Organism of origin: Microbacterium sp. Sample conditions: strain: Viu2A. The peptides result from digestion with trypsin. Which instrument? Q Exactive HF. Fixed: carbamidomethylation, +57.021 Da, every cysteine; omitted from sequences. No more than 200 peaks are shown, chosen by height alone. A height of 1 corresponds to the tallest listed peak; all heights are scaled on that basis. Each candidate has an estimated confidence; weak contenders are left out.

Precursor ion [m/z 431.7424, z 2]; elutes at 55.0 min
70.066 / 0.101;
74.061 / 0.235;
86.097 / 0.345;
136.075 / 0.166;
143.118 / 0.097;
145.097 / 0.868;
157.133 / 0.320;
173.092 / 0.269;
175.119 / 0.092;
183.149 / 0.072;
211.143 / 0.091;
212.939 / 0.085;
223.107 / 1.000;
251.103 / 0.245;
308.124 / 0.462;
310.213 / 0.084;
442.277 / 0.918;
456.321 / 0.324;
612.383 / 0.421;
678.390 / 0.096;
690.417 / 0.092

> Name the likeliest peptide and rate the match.
SYGIPIGR (0.99)

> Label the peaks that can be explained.
immonium P 70.066, immonium L/I 86.097, immonium Y 136.075, y1 175.119, internal IP-CO 183.149, internal IP 211.143, a2 223.107, b2 251.103, b3 308.124, y4 442.277, y6 612.383

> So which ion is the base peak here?
The ion at m/z 223.107 is a2, corresponding to the first 2 residues (SY), charge 1+, minus CO.

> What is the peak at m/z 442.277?
m/z 442.277 is identified as y4, representing the last 4 residues (PIGR), charge 1+.